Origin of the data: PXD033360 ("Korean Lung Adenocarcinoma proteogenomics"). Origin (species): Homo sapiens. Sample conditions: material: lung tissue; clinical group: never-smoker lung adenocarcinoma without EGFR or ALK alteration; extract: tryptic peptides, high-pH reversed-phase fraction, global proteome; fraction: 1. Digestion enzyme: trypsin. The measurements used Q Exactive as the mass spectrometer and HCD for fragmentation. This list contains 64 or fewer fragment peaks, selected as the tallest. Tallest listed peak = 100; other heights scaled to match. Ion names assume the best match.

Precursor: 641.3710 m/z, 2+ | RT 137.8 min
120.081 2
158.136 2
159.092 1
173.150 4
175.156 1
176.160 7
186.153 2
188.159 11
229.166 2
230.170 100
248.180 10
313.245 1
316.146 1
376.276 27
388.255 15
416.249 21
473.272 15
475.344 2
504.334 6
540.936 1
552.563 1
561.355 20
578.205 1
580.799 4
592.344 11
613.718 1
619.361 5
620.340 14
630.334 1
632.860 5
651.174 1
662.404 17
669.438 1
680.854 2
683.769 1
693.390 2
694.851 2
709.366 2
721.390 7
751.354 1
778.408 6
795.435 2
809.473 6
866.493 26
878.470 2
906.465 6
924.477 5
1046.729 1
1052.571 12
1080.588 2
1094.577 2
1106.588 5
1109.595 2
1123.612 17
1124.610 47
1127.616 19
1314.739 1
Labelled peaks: 376.276 is y1 +K(tmt), 504.334 is y2 +Q, 561.355 is y3 +G, 662.404 is y4 +T, 809.473 is y5 +F, 866.493 is y6 +G, 416.249 is b1 +(tmt)-W, 473.272 is b2 +G, 620.340 is b3 +F, 721.390 is b4 +T, 778.408 is b5 +G, 906.465 is b6 +Q, 388.255 is a1, 592.344 is a3, 693.390 is a4, 878.470 is a6, 632.860 is precursor-NH3^2+, 120.081 is imm. F, 159.092 is imm. W, 230.170 is intact tag
Proposed sequence: (tmt)-WGFTGQK(tmt) (confident, 99%)
Molecular formula: C55[13C]8H94N12[15N]2O14; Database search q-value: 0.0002; Protein: UDP-glucose:glycoprotein glucosyltransferase 1 (UGGT1, Q9NYU2); Taxon: Homo sapiens; Stretches of unproven order: none